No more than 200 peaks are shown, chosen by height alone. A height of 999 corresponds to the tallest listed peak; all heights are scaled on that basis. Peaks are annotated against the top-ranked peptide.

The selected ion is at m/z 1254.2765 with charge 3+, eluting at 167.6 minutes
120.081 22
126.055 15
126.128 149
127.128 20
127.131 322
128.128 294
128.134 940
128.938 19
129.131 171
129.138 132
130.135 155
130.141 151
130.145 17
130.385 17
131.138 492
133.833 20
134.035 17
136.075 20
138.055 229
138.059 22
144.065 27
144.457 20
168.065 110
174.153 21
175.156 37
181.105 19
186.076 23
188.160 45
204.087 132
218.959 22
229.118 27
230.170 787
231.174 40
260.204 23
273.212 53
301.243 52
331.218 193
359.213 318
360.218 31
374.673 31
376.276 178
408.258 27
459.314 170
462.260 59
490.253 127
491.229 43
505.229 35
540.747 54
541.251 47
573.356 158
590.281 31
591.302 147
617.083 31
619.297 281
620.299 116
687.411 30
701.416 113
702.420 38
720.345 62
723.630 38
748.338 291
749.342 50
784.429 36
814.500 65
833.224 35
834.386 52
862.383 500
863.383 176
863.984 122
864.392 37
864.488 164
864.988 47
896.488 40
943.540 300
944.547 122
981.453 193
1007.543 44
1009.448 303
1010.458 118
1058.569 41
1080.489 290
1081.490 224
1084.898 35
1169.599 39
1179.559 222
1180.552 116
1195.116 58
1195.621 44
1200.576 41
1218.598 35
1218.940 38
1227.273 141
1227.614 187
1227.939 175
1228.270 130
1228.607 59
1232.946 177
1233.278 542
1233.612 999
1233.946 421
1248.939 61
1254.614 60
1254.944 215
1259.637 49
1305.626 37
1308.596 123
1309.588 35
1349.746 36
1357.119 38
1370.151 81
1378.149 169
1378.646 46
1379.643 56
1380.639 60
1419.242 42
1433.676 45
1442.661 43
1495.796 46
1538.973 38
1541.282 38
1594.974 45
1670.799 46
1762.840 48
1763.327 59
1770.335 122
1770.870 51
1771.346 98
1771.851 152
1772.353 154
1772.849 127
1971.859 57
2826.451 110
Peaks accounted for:
y1+ 376.276
y6+ 1007.543
b1+ 359.213
b2+ 490.253
b3+ 619.297
b4+ 748.338
b5+ 862.383
b6+ 1009.448
b7+ 1080.489
b8+ 1179.559
b9+ 1308.596
b10+ 1379.643
y2-CH4SO+ 459.314
y3-CH4SO+ 573.356
y4-CH4SO+ 701.416
y5-CH4SO+ 814.500
y6-CH4SO+ 943.540
y7-CH4SO+ 1058.569
y19-NH3++ 1218.598
a1+ 331.218
a2+ 462.260
a3+ 591.302
a4+ 720.345
a5+ 834.386
a6+ 981.453
precursor-CH4SO+++ 1232.946
imm F 120.081
imm Y 136.075
whole tag 230.170
reporter ion 126.128
reporter ion 127.128
reporter ion 127.131
reporter ion 128.128
reporter ion 128.134
reporter ion 129.131
reporter ion 129.138
reporter ion 130.135
reporter ion 130.141
reporter ion 130.145
reporter ion 131.138
whole tag 13C 231.174
b1+ 13C 360.218
b3+ 13C 620.299
y4-CH4SO+ 13C 702.420
b4+ 13C 749.342
b5+ 13C 863.383
b5+ 13C2 864.392
y6-CH4SO+ 13C 944.547
b6+ 13C 1010.458
b7+ 13C 1081.490
b8+ 13C 1180.552
precursor-CH4SO+++ 13C 1233.278
precursor-CH4SO+++ 13C2 1233.612
precursor-CH4SO+++ 13C3 1233.946
b9+ 13C 1309.588
b10+ 13C 1380.639
Match: (tmt)-EMEENFAVEAANYQDTIGRLQDEIQNM(ox)K(tmt) (confidence 90%)
Modified residues: a TMT 6/10/11-plex tag on the N-terminus, oxidation on M27 and a TMT 6/10/11-plex tag on K28
Chemical formula: C154[13C]8H256N40[15N]2O56S2
Calculated monoisotopic mass: 3759.8126 Da
Error: -1.3 ppm
Intensity explained: 70%
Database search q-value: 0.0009
From protein: Vimentin (VIM, P08670)
Neutral mass: 3759.808 Da
Order not fixed by the main ion series: A11-D22, E23-M27

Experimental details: The origin of the sample is Homo sapiens. Digestion was done with trypsin. Spectra from Q Exactive, fragmentation method HCD.